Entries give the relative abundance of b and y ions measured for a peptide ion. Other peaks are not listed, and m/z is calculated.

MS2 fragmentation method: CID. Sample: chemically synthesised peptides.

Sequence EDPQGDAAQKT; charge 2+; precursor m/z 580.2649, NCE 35
245.077 1 b2
248.160 11 y2
376.219 4 y3
447.256 8 y4
458.230 100 y9++
470.188 5 b4
515.744 1 y10++
518.293 11 y5
520.736 6 b10++
633.320 2 y6
642.237 3 b6
690.342 20 y7
713.274 5 b7
784.311 4 b8
818.400 2 y8
912.369 7 b9
915.453 7 y9

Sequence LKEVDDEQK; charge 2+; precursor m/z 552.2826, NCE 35
242.186 18 b2
275.171 7 y2
371.229 18 b3
404.214 11 y3
415.201 4 b7++
470.297 14 b4
479.230 11 b8++
495.741 36 y8++
519.241 64 y4
585.324 25 b5
634.268 25 y5
700.351 14 b6
733.336 39 y6
829.394 18 b7
862.379 100 y7
957.452 18 b8

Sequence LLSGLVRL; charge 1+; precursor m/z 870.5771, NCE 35
371.229 3 b4
484.313 4 b5
557.377 2 y5
583.381 3 b6
644.409 1 y6
739.482 22 b7
757.493 100 y7